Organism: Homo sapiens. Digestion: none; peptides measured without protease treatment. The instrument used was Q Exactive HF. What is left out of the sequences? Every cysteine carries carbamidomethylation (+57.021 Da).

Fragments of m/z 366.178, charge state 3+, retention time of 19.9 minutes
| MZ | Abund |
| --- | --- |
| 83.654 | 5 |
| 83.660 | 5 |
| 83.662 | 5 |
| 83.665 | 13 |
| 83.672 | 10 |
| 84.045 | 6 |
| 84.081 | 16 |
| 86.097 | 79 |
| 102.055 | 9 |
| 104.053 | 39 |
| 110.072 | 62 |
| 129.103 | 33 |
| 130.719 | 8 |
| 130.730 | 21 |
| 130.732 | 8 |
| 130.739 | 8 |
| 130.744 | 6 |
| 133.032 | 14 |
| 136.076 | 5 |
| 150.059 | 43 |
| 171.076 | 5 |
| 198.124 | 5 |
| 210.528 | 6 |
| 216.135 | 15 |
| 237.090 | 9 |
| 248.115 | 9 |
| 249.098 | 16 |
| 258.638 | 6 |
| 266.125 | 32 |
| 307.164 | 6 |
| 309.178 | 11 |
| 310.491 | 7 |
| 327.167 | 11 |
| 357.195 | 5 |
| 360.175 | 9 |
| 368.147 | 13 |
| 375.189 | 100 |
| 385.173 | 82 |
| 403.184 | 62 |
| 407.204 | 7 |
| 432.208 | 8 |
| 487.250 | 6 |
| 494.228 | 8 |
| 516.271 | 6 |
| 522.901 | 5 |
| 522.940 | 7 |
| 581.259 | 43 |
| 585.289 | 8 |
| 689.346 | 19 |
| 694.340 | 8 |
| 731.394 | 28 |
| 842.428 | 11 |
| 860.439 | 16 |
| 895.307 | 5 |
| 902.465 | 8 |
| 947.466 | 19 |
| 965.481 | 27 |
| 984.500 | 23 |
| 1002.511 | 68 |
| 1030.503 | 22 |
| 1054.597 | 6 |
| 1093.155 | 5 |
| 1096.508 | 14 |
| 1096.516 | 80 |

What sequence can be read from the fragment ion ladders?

The precursor appears at m/z 366.178 with charge 3+; its neutral mass is 1095.512 Da.

y series from the C-terminal end, starting value H2O + H+ (19.018):
y1 150.059: +131.041 = M
y2 237.090: +87.031 = S
y4 494.228: +257.138 = maybe E + K, or R + T; order not shown
y5 581.259: +87.031 = S
y6 694.340: +113.081 = L/I
Delta (MH+ - last y): 402.18 = a gap, not read here

b ions: N-terminus first, starting mass one proton (1.007):
b2 266.125: +265.118 = maybe H + Q; order not shown
b3 403.184: +137.059 = H
b4 516.271: +113.087 = L/I
b6 731.394: +215.123 = maybe K + S; order not shown
b7 860.439: +129.045 = E
b8 947.466: +87.027 = S
Last b -> MH+ - H2O (whole peptide): 131.04 = M

From b 731.394, y 494.228 and the neutral mass: 128.10 = K

So far the sequence reads {265.118}HLSKESM, with masses in place of the unread parts. Any L could be I.

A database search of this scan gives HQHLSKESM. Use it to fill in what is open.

HQ accounts for the 265.118 gap (calc. 265.117).
Total: 1095.513 Da calculated, 1095.512 Da from the precursor.

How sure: almost certain
Assignments: {"150.059": "y1+", "237.090": "y2+", "494.228": "y4+", "581.259": "y5+", "694.340": "y6+", "266.125": "b2+", "403.184": "b3+", "516.271": "b4+", "258.638": "b4++", "731.394": "b6+", "860.439": "b7+", "947.466": "b8+", "407.204": "y7-H2O++", "248.115": "b2-H2O+", "249.098": "b2-NH3+", "385.173": "b3-H2O+", "585.289": "b5-H2O+", "357.195": "b6-H2O++", "842.428": "b7-H2O+", "375.189": "a3+", "360.175": "p-H2O+++", "1096.516": "p+", "198.124": "internal SK-H2O", "216.135": "internal SK", "432.208": "internal SKES", "84.045": "imm E-H2O", "84.081": "imm K-NH3", "86.097": "imm L/I", "102.055": "imm E", "104.053": "imm M", "110.072": "imm H"}